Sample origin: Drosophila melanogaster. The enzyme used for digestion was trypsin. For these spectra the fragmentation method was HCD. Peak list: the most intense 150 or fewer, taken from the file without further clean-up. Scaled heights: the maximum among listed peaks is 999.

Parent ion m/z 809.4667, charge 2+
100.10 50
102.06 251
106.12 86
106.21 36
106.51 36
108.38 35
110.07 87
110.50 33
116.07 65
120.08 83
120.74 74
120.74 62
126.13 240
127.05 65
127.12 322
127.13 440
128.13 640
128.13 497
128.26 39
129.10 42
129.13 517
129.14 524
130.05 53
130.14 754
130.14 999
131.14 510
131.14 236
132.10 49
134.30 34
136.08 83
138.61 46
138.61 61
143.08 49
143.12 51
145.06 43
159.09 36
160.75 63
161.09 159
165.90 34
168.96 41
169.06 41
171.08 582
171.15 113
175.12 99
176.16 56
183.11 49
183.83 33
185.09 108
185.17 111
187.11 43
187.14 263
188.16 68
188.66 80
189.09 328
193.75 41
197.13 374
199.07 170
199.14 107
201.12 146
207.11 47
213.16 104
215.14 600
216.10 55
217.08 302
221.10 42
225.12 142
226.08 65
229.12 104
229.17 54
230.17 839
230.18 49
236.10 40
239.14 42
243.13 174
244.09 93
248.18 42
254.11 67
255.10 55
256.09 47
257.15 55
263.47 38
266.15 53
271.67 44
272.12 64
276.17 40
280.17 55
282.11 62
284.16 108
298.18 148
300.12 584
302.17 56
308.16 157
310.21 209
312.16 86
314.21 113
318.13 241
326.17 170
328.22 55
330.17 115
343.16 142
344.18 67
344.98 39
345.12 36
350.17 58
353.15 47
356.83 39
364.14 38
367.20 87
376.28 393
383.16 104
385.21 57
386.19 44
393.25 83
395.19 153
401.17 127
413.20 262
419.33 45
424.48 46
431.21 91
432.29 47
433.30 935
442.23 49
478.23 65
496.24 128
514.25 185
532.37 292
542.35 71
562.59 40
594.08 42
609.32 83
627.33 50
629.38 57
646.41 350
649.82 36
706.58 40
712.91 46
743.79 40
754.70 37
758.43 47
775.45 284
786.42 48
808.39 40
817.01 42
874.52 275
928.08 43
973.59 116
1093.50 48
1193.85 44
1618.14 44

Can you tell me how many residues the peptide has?
13 amino acid residues.

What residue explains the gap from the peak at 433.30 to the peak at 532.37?
The observed gap, 99.07, agrees with the residue mass of valine (V), 99.07.

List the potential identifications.
TSELTLVVENVGK(tmt)
Estimated probability: 0.99

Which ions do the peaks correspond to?
102.06 [immonium E], 126.13 [tag reporter], 127.12 [tag reporter], 127.13 [tag reporter], 128.13 [tag reporter], 128.13 [tag reporter], 129.13 [tag reporter], 129.14 [tag reporter], 130.14 [tag reporter], 130.14 [tag reporter], 131.14 [tag reporter], 131.14 [tag reporter], 161.09 [a2], 171.08 [b2-18], 189.09 [b2], 230.17 [whole tag], 300.12 [b3-18], 310.21 [internal-LTL-18], 312.16 [internal-SEL-18], 314.21 [internal-TLV], 318.13 [b3], 326.17 [internal-ELT-18], 328.22 [internal-LTL], 330.17 [internal-SEL], 343.16 [internal-VEN], 344.18 [internal-ELT], 376.28 [y1], 413.20 [b4-18], 431.21 [b4], 433.30 [y2], 442.23 [internal-VVEN], 514.25 [b5-18], 532.37 [y3], 627.33 [b6-18], 629.38 [y4-17], 646.41 [y4], 758.43 [y5-17], 775.45 [y5], 874.52 [y6], 973.59 [y7]

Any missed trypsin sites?
None present.

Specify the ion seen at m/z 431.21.
m/z 431.21 = b4; the first 4 residues (TSEL), charge 1+.

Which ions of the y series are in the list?
y1, y2, y3, y4, y5, y6 and y7.

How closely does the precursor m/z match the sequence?
The deviation from the calculated m/z of 809.4667 is 0.0 ppm.